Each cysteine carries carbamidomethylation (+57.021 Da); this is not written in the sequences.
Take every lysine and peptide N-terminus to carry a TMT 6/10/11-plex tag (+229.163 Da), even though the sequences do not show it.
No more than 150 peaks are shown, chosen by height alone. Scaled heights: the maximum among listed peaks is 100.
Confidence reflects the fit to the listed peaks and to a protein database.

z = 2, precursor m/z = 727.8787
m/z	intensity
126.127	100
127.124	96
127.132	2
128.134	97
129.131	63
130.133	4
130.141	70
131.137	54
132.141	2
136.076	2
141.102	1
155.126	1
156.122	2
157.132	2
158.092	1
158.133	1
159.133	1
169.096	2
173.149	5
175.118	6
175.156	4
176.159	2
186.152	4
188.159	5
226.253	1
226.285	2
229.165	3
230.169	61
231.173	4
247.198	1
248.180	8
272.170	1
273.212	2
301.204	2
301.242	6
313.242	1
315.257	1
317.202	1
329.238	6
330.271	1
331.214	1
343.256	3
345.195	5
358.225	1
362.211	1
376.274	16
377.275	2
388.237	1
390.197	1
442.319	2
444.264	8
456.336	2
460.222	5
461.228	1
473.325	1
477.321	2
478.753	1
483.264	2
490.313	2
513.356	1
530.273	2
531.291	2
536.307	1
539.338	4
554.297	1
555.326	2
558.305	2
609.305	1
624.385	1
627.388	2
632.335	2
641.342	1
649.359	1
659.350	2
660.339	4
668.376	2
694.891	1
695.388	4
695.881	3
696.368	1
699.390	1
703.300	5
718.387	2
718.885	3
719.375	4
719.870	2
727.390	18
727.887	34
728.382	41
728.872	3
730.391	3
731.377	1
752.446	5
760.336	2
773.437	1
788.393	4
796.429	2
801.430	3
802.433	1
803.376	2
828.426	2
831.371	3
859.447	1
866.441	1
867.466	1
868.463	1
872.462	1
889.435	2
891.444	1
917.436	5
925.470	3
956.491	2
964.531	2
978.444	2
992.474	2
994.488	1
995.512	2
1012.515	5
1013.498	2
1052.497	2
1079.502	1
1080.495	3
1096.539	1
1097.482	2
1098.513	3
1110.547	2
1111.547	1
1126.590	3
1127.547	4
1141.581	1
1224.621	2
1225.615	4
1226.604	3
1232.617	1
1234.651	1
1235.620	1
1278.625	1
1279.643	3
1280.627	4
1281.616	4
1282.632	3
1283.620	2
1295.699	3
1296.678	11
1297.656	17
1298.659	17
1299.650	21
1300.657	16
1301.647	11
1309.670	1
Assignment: DDQDGAFTK
Assignment confidence: fairly confident
Alternative assignments: n/a
Mods: only the fixed ones | Theoretical neutral mass: 1453.7455 Da | Backbone bonds with an ion: 8 of 8 | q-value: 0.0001 | From protein: Bleomycin hydrolase (BLMH, Q13867) | Observed mass: 1453.743 Da | Stretches of unproven order: none
Assignments:
| m/z | ion |
|---|---|
| 126.127 | reporter |
| 128.134 | reporter |
| 127.124 | reporter |
| 130.141 | reporter |
| 129.131 | reporter |
| 230.169 | intact tag |
| 131.137 | reporter |
| 376.274 | y1 |
| 460.222 | b2 |
| 703.300 | b4 |
| 752.446 | y5 |
| 345.195 | b1 |
| 231.173 | intact tag iso1 |
| 130.133 | reporter |
| 719.375 | precursor-NH3++ |
| 718.885 | precursor-H2O++ |
| 831.371 | b6 |
| 377.275 | y1 iso1 |
| 132.141 | reporter iso1 |
| 477.321 | y2 |
| 1110.547 | y8 |
| 978.444 | b7 |
| 760.336 | b5 |
| 127.132 | reporter |
| 995.512 | y7 |
| 624.385 | y3 |
| 1079.502 | b8 |
| 461.228 | b2 iso1 |
| 317.202 | a1 |
| 867.466 | y6 |
| 1111.547 | y8 iso1 |
| 868.463 | y6 iso1 |

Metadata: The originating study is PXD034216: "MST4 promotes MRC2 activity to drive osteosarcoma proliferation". The origin of the sample is Homo sapiens. Conditions of this sample: strain: SaOS-2; material: osteosarcoma cells; tmt mix: MST4 overexpression and empty vector control, three replicates each. Cleaved with trypsin. MS2 spectra: HCD, acquired on Orbitrap Fusion.